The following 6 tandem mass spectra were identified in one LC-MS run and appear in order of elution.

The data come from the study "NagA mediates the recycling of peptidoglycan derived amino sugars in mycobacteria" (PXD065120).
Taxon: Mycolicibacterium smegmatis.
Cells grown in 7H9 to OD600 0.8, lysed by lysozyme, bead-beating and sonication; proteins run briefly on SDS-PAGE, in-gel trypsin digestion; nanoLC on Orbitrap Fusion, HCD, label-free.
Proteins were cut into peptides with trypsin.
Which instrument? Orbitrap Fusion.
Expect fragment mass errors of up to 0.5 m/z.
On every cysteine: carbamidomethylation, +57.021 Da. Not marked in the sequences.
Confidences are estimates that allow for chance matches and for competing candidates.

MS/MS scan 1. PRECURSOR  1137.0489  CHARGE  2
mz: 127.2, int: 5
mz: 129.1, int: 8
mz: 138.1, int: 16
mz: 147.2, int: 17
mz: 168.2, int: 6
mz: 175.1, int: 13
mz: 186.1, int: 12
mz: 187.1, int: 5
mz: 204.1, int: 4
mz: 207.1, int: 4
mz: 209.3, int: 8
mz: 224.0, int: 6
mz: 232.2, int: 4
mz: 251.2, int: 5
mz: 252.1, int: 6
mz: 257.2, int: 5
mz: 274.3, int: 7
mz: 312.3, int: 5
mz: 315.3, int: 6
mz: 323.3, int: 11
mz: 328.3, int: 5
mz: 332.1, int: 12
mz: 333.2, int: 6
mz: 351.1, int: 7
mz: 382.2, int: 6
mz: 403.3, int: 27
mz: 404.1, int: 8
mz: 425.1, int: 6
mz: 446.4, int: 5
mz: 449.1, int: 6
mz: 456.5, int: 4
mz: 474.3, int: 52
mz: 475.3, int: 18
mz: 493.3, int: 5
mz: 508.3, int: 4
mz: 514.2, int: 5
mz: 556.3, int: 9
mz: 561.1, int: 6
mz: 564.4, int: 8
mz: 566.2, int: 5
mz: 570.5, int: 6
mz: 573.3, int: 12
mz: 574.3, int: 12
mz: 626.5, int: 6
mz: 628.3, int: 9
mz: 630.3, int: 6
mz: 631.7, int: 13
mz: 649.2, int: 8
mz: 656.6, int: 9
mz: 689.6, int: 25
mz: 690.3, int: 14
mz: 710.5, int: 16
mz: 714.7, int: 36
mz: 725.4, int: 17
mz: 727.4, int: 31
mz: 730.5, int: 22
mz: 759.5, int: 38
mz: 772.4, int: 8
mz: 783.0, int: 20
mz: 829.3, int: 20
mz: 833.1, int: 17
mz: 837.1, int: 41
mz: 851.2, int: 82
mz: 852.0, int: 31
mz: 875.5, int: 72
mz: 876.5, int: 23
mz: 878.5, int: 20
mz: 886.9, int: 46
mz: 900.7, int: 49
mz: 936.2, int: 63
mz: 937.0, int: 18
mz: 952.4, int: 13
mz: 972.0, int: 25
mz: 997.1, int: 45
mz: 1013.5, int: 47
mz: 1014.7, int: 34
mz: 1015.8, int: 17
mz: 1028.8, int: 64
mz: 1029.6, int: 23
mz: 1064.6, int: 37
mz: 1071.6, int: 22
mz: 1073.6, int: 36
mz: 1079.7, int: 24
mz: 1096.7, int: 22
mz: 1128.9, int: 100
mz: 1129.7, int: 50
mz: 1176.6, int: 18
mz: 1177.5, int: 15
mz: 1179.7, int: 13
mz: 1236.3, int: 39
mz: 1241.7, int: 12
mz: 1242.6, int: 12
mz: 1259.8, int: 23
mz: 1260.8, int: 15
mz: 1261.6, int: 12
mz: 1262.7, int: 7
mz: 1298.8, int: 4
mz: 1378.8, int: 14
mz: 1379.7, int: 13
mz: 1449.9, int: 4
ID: DVTEERPADEVHANHVAANAK
Est. probability: 99%
Alternative assignments: none close
Molecular formula: C94H149N31O35; Residues whose order the peaks leave open: V2-E5, P7-D9, E10-V11
Marked peaks: 129.1 is y1-H2O+, 147.2 is y1+, 315.3 is y3-NH3+, 332.1 is y3+, 403.3 is y4+, 404.1 is y4+ 13C, 474.3 is y5+, 475.3 is y5+ 13C, 556.3 is b5-H2O+ or y6-NH3+, 573.3 is y6+, 574.3 is b5+, 710.5 is y7+, 725.4 is b13++, 730.5 is b6+, 772.4 is y15++, 878.5 is y9-NH3+, 900.7 is b16++, 936.2 is b17++, 1013.5 is b9+, 1028.8 is b19++, 1079.7 is y20++, 1128.9 is p-NH3++, 1241.7 is b11+, 1242.6 is y12-H2O+, 1378.8 is b12+, 1379.7 is b12+ 13C, 1449.9 is b13+

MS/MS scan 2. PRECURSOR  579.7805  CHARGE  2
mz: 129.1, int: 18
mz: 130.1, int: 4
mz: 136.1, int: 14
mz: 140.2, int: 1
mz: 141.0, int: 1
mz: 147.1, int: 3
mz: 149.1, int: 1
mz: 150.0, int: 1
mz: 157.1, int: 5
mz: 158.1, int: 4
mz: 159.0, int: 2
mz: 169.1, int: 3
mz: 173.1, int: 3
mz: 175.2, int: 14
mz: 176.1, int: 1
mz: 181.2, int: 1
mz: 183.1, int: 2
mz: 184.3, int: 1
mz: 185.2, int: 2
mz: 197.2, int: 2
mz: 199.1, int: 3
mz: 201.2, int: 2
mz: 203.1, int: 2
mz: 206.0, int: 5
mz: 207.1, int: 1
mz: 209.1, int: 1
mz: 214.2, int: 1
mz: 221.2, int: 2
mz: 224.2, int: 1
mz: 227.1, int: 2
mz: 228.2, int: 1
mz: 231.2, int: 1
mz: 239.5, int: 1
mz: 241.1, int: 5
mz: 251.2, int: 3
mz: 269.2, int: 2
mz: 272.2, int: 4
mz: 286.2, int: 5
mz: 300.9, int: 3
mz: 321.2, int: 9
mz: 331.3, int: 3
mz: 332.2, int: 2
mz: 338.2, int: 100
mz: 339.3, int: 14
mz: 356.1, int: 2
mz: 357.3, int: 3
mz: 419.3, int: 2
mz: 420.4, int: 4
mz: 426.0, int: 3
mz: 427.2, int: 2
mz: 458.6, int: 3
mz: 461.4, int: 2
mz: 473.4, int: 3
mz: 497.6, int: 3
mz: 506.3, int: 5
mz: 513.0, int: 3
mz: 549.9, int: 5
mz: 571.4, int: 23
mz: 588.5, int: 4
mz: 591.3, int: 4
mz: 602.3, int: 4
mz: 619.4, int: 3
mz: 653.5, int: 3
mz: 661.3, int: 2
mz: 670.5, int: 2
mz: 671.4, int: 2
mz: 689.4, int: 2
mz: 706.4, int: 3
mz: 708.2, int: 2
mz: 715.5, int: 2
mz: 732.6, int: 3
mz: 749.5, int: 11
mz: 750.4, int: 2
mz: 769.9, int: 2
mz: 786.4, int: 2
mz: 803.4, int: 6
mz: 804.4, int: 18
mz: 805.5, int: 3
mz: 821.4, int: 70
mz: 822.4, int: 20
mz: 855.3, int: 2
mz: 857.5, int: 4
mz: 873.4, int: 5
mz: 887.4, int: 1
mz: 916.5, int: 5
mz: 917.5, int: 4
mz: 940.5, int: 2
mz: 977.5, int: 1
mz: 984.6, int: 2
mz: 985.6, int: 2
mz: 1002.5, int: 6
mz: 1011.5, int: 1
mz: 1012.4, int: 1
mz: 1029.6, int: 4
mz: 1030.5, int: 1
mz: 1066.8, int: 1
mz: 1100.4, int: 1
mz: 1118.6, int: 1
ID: REGYISDYR
Est. probability: 99%
Alternative assignments: none close
Molecular formula: C50H75N15O17; Residues whose order the peaks leave open: G3-Y4
Marked peaks: 129.1 is a1+, 136.1 is immonium Y, 175.2 is y1+, 269.2 is b2-NH3+, 286.2 is b2+, 321.2 is y2-NH3+, 338.2 is y2+, 506.3 is b4+, 591.3 is a5+, 602.3 is b5-NH3+, 619.4 is b5+, 689.4 is b6-NH3+, 706.4 is b6+, 803.4 is b7-H2O+, 804.4 is b7-NH3+, 805.5 is b7-NH3+ 13C, 821.4 is b7+, 822.4 is b7+ 13C, 873.4 is y7+, 1002.5 is y8+

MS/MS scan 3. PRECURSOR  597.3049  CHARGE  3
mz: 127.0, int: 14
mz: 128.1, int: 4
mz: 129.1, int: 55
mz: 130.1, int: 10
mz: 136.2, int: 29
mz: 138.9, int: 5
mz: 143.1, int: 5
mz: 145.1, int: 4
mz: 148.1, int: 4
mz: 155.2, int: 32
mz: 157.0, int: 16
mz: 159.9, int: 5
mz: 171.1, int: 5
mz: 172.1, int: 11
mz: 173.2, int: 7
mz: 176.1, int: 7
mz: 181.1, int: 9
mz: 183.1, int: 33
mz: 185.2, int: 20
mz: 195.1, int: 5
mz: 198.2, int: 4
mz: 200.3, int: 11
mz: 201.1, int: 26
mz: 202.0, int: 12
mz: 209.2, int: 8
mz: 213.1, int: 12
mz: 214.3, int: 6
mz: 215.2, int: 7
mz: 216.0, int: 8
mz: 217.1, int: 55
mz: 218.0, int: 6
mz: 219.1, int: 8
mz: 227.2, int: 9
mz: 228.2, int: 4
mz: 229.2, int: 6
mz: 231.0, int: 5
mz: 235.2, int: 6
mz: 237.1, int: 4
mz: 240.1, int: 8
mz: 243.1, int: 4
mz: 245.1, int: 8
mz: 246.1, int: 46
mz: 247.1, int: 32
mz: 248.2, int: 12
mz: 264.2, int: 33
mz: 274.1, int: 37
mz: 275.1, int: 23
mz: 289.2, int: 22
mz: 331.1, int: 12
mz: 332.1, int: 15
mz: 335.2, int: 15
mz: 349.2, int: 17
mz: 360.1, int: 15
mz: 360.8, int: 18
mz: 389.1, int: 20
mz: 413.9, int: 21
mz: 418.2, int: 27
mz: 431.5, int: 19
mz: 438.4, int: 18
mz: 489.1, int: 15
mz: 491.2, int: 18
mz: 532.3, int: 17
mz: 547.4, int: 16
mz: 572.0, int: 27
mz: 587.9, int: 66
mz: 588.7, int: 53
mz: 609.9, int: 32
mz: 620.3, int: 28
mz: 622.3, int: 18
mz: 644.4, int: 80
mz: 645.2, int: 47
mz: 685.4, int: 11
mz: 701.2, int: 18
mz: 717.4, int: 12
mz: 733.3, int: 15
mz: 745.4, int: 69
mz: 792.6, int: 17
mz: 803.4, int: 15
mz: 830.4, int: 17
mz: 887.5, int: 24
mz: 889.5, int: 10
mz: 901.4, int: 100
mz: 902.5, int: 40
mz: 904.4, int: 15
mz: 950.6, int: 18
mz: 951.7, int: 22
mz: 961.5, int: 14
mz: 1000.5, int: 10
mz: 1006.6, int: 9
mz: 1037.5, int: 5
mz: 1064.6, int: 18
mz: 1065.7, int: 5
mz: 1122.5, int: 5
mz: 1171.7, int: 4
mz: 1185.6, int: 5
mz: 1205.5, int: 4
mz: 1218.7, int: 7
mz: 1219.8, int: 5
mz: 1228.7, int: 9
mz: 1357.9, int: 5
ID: MIVDLPDTSTNDVNKK
Est. probability: 90%
Alternative assignments: none close
Molecular formula: C75H128N20O28S; Residues whose order the peaks leave open: V3-L5, P6-D7, T8-T10, N11-V13, N14-K16
Marked peaks: 129.1 is y1-H2O+, 195.1 is y3++, 217.1 is a2+, 227.2 is b2-H2O+, 245.1 is b2+, 389.1 is y3+, 609.9 is y11++, 717.4 is y6+, 830.4 is y15++, 1006.6 is y9+, 1218.7 is y11+, 1219.8 is y11+ 13C

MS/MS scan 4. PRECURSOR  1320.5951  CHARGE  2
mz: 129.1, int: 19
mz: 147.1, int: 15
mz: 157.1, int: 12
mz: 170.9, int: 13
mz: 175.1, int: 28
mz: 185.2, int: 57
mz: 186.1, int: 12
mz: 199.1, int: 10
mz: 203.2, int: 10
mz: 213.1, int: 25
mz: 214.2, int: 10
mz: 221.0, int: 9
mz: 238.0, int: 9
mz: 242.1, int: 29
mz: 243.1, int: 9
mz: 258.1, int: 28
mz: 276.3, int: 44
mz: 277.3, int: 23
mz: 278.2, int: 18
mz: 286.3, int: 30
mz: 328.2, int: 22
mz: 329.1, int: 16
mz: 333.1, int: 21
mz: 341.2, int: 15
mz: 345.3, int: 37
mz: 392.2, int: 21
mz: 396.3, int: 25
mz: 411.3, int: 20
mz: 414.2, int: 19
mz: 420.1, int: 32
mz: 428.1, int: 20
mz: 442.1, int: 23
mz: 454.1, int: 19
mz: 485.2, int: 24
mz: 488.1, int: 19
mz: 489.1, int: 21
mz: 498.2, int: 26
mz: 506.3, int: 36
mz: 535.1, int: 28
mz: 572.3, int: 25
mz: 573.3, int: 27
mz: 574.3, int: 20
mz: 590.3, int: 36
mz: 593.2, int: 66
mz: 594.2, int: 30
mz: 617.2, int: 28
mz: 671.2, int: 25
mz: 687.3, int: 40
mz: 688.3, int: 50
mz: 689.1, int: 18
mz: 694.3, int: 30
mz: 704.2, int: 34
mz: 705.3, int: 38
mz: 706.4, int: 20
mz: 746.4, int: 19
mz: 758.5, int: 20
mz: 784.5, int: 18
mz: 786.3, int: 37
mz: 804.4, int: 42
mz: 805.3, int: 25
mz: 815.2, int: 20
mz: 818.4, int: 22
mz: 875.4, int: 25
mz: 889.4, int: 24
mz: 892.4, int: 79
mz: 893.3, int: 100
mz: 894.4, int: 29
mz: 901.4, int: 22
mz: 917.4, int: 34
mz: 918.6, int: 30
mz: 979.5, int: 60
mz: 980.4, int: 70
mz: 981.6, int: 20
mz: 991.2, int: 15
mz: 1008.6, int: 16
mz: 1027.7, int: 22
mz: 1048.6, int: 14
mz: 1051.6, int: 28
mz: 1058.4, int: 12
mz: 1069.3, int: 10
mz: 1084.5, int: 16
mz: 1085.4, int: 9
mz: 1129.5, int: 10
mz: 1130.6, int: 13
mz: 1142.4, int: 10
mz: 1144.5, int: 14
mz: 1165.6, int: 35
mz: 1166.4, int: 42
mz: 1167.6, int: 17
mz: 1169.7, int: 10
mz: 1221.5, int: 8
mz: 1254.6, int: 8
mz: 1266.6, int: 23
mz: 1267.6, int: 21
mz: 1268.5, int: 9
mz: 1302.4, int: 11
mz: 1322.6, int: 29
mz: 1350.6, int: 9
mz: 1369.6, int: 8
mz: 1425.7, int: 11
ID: LVDSGCDGLVLSGTTGESPTTSDDEK
Est. probability: 99%
Alternative assignments: none close
Molecular formula: C106H174N28O48S; Residues whose order the peaks leave open: L1-V2, S4-G8, V10-L11, S12-T14, G16-E17, P19-T20
Marked peaks: 129.1 is y1-H2O+, 147.1 is y1+, 185.2 is a2+, 213.1 is b2+, 276.3 is y2+, 328.2 is b3+, 506.3 is y4+, 593.2 is y5+, 594.2 is y5+ 13C, 694.3 is y6+, 786.3 is b8-H2O+, 804.4 is b8+, 805.3 is b8+ 13C, 875.4 is y8-NH3+, 889.4 is a9+, 892.4 is y8+, 917.4 is b9+, 979.5 is y9+, 1129.5 is b11+, 1165.6 is y11+, 1254.6 is y25-H2O++, 1266.6 is y12+, 1267.6 is y12+ 13C, 1350.6 is y13-NH3+

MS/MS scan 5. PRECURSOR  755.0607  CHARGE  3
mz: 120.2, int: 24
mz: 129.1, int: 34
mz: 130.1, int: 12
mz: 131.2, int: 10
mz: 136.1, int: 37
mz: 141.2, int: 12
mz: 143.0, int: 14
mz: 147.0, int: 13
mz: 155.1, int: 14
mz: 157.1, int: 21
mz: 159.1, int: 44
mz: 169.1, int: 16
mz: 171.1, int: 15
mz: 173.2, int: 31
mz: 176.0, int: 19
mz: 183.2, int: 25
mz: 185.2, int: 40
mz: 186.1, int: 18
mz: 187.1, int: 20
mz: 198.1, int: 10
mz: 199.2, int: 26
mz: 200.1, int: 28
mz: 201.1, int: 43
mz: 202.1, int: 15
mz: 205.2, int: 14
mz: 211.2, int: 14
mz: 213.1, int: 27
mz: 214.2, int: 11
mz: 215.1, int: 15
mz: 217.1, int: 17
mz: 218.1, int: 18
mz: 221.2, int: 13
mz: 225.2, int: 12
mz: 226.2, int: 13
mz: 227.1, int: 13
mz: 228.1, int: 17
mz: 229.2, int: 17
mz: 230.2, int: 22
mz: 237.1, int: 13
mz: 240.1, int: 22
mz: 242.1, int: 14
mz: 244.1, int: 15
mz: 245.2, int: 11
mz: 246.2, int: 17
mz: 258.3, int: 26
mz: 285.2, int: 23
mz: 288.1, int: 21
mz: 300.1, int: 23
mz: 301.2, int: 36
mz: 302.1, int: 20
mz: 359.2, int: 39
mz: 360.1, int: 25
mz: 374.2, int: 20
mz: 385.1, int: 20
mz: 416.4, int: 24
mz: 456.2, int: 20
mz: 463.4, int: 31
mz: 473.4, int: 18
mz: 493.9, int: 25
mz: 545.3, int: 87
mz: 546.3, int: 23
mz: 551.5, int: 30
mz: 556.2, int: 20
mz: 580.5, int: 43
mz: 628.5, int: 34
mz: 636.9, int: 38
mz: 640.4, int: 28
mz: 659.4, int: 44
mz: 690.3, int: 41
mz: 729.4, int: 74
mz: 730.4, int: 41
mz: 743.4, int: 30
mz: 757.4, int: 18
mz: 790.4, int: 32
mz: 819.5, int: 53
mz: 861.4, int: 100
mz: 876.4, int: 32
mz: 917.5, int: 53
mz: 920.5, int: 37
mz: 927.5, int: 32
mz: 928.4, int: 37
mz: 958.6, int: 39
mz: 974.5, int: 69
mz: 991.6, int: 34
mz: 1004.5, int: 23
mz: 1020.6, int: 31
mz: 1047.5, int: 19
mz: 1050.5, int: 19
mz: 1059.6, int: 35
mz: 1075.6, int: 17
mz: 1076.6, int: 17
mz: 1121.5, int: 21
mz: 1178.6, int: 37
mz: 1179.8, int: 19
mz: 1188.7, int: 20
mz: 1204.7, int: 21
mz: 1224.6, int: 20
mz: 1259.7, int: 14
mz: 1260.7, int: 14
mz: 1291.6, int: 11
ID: RAVESFQVSAETTQALGELAR
Est. probability: 99%
Alternative assignments: none close
Molecular formula: C96H159N29O34; Residues whose order the peaks leave open: R1-A2, V3-E4, Q7-V8, T13-Q14, A15-L16, G17-E18, A20-R21
Marked peaks: 129.1 is a1+, 157.1 is y1-H2O+, 200.1 is a2+, 228.1 is b2+, 246.2 is y2+, 359.2 is y3+, 456.2 is b4+, 545.3 is y5+, 546.3 is y5+ 13C, 640.4 is y6-H2O+, 690.3 is b6+, 729.4 is y7+, 730.4 is y7+ 13C, 861.4 is y16++, 917.5 is b8+, 958.6 is y9+, 1004.5 is b9+, 1059.6 is y10+, 1075.6 is b10+, 1188.7 is y11+, 1204.7 is b11+, 1259.7 is y12+

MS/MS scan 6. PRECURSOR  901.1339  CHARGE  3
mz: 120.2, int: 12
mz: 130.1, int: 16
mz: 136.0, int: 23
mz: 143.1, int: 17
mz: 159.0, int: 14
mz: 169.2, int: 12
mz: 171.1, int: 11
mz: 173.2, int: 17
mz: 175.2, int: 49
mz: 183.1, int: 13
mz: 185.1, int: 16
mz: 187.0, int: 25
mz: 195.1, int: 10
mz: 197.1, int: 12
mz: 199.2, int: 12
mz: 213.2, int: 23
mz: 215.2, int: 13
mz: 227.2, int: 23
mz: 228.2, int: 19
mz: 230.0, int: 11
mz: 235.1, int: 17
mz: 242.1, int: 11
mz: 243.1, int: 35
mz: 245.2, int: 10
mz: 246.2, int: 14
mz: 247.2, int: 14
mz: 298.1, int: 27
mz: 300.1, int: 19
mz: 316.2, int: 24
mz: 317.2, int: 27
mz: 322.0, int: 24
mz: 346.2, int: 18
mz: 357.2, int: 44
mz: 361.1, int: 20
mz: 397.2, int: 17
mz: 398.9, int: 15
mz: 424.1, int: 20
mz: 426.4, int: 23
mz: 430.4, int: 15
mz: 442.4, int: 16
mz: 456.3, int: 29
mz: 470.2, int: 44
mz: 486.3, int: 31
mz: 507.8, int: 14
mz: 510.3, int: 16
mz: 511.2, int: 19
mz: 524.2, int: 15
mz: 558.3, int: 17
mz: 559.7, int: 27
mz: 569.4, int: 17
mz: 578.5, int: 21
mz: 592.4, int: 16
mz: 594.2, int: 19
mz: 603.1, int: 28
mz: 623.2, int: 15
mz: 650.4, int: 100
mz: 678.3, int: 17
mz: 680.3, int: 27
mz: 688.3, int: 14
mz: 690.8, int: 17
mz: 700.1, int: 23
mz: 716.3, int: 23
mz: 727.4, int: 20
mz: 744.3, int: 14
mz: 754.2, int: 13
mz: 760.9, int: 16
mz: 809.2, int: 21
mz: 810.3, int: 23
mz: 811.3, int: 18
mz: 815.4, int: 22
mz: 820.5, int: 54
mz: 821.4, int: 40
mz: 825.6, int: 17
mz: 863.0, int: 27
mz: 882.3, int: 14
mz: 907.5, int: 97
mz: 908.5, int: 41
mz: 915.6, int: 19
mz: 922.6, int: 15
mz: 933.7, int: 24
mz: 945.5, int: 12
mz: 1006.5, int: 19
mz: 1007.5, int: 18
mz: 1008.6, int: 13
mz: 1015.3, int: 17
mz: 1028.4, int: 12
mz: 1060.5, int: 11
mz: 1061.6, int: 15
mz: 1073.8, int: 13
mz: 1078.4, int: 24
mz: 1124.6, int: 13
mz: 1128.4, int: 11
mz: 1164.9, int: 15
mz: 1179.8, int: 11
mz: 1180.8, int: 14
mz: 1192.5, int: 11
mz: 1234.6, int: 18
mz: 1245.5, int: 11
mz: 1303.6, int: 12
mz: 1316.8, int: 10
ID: AGLDIVFVPEAYSFDAVSGLGYLAAR
Est. probability: 99%
Alternative assignments: none close
Molecular formula: C126H189N29O37; Residues whose order the peaks leave open: A1-L3, P9-F14, D15-A16, G19-L20, G21-Y22
Marked peaks: 120.2 is immonium F, 136.0 is immonium Y, 175.2 is y1+, 242.1 is b3+, 246.2 is y2+, 317.2 is y3+, 357.2 is b4+, 430.4 is y4+, 470.2 is b5+, 569.4 is b6+, 650.4 is y6+, 716.3 is b7+, 815.4 is b8+, 820.5 is y8+, 907.5 is y9+, 908.5 is y9+ 13C, 1006.5 is y10+, 1060.5 is y11-NH3+, 1192.5 is y12+